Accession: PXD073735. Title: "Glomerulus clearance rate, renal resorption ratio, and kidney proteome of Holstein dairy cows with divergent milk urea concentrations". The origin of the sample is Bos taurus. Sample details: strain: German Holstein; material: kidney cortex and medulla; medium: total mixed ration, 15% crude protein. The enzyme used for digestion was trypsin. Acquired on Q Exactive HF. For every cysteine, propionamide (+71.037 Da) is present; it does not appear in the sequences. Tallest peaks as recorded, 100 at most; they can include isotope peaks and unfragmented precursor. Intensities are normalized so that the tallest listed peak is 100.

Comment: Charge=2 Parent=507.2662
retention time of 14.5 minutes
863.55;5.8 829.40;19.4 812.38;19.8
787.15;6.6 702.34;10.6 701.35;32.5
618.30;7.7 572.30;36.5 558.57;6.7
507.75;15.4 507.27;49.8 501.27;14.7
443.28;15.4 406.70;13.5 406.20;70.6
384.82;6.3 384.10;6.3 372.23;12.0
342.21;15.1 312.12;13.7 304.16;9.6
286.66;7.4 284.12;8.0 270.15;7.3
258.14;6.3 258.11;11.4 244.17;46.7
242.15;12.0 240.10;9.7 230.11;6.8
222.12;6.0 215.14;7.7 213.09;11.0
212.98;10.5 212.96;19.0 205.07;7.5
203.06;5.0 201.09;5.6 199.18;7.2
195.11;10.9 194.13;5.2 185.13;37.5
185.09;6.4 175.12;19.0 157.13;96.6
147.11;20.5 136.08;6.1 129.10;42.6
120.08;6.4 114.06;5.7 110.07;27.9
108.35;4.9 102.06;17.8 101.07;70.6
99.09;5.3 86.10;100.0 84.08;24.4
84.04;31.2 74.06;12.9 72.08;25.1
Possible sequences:
#1 ALQEAEQPK: 99%
Mods: none; Chemical formula: C43H72N12O16; Calculated monoisotopic mass: 1012.5189 Da; Precursor mass error: -1.1 ppm; Neutral mass: 1012.518 Da; Order taken from the database: A1-L2
Fragment annotation:
- imm. E-H2O, 84.04
- imm. K-NH3, 84.08
- imm. L/I, 86.10
- imm. Q, 101.07
- imm. E, 102.06
- y1-H2O, 129.10
- y1, 147.11
- a2, 157.13
- b2, 185.13
- int. EA, 201.09
- int. QE-CO, 230.11
- int. QE-H2O, 240.10
- int. LQ, 242.15
- y2, 244.17
- int. QE, 258.11
- y5++, 286.66
- y3, 372.23
- y7-H2O++, 406.20
- y7-H2O++ isotope, 406.70
- y4, 501.27
- y5, 572.30
- y6, 701.35
- y7-NH3, 812.38
- y7, 829.40